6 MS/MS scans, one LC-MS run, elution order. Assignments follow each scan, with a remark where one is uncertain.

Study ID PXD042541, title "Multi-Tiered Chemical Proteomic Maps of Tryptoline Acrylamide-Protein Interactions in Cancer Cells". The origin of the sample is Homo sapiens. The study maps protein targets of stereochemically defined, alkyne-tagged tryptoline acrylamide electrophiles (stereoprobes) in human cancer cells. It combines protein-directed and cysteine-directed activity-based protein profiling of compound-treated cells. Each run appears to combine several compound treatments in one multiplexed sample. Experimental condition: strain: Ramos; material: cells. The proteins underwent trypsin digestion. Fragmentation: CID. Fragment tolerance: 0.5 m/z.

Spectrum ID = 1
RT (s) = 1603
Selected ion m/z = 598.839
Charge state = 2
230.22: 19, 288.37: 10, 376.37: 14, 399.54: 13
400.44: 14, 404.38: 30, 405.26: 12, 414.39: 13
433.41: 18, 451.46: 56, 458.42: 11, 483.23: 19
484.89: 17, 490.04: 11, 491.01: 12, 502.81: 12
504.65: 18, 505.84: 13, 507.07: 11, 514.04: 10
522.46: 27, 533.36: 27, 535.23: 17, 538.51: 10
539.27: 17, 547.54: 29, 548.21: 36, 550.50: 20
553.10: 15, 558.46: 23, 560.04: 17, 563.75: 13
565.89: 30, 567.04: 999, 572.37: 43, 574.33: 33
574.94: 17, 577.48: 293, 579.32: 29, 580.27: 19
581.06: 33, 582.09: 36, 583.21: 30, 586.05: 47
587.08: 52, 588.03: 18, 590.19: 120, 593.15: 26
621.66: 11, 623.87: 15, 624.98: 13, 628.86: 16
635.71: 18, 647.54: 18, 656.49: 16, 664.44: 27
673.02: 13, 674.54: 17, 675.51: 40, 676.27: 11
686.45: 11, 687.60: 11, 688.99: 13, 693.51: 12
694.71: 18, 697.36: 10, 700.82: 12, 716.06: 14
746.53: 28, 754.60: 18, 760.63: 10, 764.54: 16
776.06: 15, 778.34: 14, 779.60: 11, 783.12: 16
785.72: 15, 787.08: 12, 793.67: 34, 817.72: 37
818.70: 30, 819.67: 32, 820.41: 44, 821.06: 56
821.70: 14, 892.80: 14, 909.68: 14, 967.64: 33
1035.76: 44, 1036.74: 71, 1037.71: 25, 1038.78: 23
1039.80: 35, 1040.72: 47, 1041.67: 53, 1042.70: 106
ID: [+304.2071]-QLESM[+15.9949]IR
ID confidence: 50%
Other contenders: [+304.2071]-AGLEM[+15.9949]SLR (5%)
Fragment ions (top candidate): [(522.46, "y4+"), (675.51, "b3+"), (746.53, "y6-H2O+")]

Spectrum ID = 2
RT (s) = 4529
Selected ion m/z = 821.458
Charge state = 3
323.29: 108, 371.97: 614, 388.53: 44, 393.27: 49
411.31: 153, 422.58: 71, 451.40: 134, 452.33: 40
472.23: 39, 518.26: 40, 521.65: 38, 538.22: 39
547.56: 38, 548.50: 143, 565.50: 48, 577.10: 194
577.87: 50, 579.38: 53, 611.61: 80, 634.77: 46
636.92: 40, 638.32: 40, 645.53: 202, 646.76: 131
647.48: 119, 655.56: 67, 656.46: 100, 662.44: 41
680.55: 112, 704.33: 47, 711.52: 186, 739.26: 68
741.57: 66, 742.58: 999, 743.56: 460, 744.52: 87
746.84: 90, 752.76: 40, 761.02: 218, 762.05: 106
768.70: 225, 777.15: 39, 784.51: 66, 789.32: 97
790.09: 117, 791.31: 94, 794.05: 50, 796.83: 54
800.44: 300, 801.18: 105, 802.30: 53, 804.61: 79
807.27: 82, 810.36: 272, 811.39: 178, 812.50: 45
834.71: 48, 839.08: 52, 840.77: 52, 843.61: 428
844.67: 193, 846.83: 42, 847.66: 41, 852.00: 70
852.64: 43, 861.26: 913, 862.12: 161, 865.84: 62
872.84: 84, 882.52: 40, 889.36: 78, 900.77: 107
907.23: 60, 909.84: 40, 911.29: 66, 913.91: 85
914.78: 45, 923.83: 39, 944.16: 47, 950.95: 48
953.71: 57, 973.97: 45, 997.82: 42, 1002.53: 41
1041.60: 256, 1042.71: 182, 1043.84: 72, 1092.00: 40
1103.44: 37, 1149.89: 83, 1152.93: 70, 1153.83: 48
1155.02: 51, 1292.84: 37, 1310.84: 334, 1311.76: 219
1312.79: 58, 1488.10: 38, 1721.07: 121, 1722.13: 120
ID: [+304.2071]-NTSSSMEPTAPLVTPPPK[+304.2071]
ID confidence: 99%
Other contenders: none
Fragment ions: [(323.29, "y3++"), (371.97, "y4++"), (451.40, "y1+"), (452.33, "y1+ isotope"), (548.50, "y2+"), (577.10, "y8++"), (579.38, "a3+"), (611.61, "b9-H2O++"), (645.53, "y3+"), (711.52, "y11++"), (742.58, "y4+"), (743.56, "y4+ isotope"), (761.02, "b12++"), (810.36, "b13++"), (843.61, "y5+"), (844.67, "y5+ isotope"), (852.00, "b14-H2O++"), (861.26, "b14++"), (900.77, "b15-H2O++"), (1041.60, "b7+"), (1042.71, "b7+ isotope"), (1152.93, "y8+"), (1153.83, "y8+ isotope"), (1310.84, "b10+"), (1311.76, "b10+ isotope"), (1721.07, "b14+"), (1722.13, "b14+ isotope")]

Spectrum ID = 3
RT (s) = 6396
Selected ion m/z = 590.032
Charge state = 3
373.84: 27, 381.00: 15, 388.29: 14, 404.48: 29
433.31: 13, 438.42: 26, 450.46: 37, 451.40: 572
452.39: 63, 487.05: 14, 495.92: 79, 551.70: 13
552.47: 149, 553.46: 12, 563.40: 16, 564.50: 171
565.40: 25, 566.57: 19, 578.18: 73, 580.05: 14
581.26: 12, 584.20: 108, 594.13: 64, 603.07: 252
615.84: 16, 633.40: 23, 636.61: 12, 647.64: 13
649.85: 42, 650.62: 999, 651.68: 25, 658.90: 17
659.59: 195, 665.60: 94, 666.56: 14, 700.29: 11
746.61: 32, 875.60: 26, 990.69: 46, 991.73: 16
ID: [+304.2071]-VTQLEDLTLK[+304.2071]
ID confidence: 99%
Other contenders: none
Fragment ions: [(404.48, "b1+"), (451.40, "y1+"), (452.39, "y1+ isotope"), (495.92, "b6++"), (552.47, "b7++"), (564.50, "y2+"), (565.40, "y2+ isotope"), (584.20, "parent-H2O+++"), (594.13, "b8-H2O++"), (603.07, "b8++"), (633.40, "b3+"), (650.62, "b9-H2O++"), (659.59, "b9++"), (665.60, "y3+"), (666.56, "y3+ isotope"), (746.61, "b4+"), (875.60, "b5+"), (990.69, "b6+"), (991.73, "b6+ isotope")]

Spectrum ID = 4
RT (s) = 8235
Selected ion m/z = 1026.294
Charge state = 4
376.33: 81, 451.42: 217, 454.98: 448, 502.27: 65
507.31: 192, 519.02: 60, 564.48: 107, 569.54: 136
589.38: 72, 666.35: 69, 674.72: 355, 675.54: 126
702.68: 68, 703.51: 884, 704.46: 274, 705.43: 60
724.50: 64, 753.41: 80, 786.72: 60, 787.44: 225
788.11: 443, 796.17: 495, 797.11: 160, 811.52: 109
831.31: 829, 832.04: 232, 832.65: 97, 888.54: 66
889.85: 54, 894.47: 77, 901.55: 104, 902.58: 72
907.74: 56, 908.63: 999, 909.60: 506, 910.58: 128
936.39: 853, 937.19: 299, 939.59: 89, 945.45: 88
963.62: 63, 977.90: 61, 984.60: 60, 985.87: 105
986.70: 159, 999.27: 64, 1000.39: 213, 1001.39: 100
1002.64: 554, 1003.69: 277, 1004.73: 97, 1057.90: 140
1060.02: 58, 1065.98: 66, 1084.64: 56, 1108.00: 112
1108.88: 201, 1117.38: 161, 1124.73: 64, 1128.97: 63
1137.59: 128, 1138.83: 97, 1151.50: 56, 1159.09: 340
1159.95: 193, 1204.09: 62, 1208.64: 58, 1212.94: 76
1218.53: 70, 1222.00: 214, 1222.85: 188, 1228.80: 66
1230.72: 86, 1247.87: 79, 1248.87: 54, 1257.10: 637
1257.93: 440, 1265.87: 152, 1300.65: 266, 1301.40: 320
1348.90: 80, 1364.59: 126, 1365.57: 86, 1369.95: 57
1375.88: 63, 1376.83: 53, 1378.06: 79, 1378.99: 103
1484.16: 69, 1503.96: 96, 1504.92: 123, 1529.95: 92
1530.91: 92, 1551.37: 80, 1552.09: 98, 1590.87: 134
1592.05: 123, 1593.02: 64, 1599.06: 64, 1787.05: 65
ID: [+304.2071]-AMPVPTTPEFQSPVTTDQPISPEPITQPSC[+57.0215]IK[+304.2071]
ID confidence: 99%
Other contenders: none
Fragment ions: [(376.33, "b1+"), (451.42, "y1+"), (454.98, "y5++"), (507.31, "b2+"), (519.02, "y6++"), (564.48, "y2+"), (569.54, "y7++"), (674.72, "y9++"), (703.51, "b4+"), (704.46, "b4+ isotope"), (724.50, "y3+"), (796.17, "b12++"), (811.52, "y4+"), (831.31, "y12++"), (901.55, "b6+"), (902.58, "b6+ isotope"), (908.63, "y5+"), (909.60, "y5+ isotope"), (936.39, "y14++"), (984.60, "b7-H2O+"), (1000.39, "y15++"), (1002.64, "b7+"), (1003.69, "b7+ isotope"), (1057.90, "y16++"), (1137.59, "y7+"), (1159.09, "y18++"), (1212.94, "b20-H2O++"), (1222.00, "b20++"), (1228.80, "b9+"), (1247.87, "y20-H2O++"), (1257.10, "y20++"), (1300.65, "y21++"), (1364.59, "y22++"), (1375.88, "b10+"), (1376.83, "b10+ isotope"), (1503.96, "b11+"), (1590.87, "b12+"), (1592.05, "b12+ isotope"), (1787.05, "b14+")]

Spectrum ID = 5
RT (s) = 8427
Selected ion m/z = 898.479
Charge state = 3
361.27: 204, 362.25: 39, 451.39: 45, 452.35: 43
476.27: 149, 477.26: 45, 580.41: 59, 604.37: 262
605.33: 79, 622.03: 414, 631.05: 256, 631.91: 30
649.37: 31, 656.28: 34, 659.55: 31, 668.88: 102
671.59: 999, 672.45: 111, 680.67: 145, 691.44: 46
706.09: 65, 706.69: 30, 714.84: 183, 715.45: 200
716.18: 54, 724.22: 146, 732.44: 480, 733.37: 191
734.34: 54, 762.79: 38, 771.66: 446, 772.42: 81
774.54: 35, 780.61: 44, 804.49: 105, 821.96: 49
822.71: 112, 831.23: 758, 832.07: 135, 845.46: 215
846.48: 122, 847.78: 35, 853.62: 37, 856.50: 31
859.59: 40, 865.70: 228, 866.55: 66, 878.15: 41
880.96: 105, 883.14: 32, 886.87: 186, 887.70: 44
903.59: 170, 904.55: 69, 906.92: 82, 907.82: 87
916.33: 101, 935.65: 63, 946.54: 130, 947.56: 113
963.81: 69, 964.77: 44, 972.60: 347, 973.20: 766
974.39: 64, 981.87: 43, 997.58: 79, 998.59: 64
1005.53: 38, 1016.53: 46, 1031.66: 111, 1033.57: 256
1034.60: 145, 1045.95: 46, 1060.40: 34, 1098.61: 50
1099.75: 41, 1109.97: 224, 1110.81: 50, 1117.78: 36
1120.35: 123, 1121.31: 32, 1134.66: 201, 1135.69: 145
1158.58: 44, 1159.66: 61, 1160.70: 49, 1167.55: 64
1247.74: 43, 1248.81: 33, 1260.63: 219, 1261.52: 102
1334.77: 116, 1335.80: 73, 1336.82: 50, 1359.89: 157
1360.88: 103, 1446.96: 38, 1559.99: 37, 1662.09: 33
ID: [+304.2071]-QEELVQQTVSLTSTLQQDWR
ID confidence: 99%
Other contenders: none
Fragment ions: [(361.27, "y2+"), (362.25, "y2+ isotope"), (476.27, "y3+"), (477.26, "y3+ isotope"), (604.37, "y4+"), (605.33, "y4+ isotope"), (631.05, "b8++"), (680.67, "b9++"), (691.44, "b3+"), (724.22, "b10++"), (732.44, "y5+"), (733.37, "y5+ isotope"), (771.66, "b11-H2O++"), (780.61, "b11++"), (804.49, "b4+"), (831.23, "b12++"), (845.46, "y6+"), (846.48, "y6+ isotope"), (865.70, "b13-H2O++"), (903.59, "b5+"), (904.55, "b5+ isotope"), (916.33, "b14-H2O++"), (946.54, "y7+"), (972.60, "b15-H2O++"), (1016.53, "y8-NH3+"), (1031.66, "b6+"), (1033.57, "y8+"), (1034.60, "y8+ isotope"), (1109.97, "b17++"), (1134.66, "y9+"), (1135.69, "y9+ isotope"), (1159.66, "b7+"), (1160.70, "b7+ isotope"), (1247.74, "y10+"), (1248.81, "y10+ isotope"), (1260.63, "b8+ or b19++"), (1334.77, "y11+"), (1335.80, "y11+ isotope"), (1359.89, "b9+"), (1360.88, "b9+ isotope"), (1446.96, "b10+"), (1559.99, "b11+")]

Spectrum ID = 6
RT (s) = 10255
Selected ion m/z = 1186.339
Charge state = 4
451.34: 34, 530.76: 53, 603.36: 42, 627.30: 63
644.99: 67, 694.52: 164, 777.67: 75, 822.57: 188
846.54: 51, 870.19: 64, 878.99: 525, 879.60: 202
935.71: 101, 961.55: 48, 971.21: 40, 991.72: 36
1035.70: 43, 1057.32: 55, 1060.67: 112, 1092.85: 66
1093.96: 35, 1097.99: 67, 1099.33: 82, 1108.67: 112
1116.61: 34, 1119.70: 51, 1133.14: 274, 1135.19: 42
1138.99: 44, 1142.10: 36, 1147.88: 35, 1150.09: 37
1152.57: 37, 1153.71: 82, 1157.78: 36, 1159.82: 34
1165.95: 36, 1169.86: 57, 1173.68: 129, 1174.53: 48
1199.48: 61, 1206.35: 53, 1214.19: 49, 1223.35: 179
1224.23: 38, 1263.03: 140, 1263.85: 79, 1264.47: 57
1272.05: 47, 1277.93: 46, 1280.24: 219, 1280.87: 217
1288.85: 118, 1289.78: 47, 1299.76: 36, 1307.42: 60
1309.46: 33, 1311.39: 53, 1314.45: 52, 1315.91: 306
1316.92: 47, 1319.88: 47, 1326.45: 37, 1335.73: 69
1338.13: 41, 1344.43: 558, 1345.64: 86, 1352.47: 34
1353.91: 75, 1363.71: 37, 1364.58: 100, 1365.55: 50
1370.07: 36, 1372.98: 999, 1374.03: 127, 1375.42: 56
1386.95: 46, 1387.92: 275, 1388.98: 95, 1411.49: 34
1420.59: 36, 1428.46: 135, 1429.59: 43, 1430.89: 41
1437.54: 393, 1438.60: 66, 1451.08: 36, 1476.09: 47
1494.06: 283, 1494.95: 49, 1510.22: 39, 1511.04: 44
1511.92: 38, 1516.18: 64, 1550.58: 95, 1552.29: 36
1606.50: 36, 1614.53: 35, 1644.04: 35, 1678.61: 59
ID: [+304.2071]-AVQNEDVDLVQQLLEGGANVNFQEEEGGWTPLHNAVQM[+15.9949]SR
ID confidence: 85%
Other contenders: none
Fragment ions: [(603.36, "b3+"), (694.52, "b10++"), (822.57, "b12++"), (846.54, "b5+"), (878.99, "b13++"), (935.71, "b14++"), (961.55, "b6+"), (1060.67, "b7+"), (1173.68, "y20++"), (1223.35, "y21++"), (1280.24, "y22++"), (1288.85, "b9+"), (1289.78, "b9+ isotope"), (1315.91, "y23++"), (1344.43, "y24++"), (1372.98, "y25++"), (1387.92, "b10+"), (1388.98, "b10+ isotope"), (1428.46, "y26-H2O++"), (1437.54, "y26++"), (1494.06, "y27++"), (1550.58, "y28++"), (1614.53, "y29++"), (1644.04, "b12+"), (1678.61, "y30++")]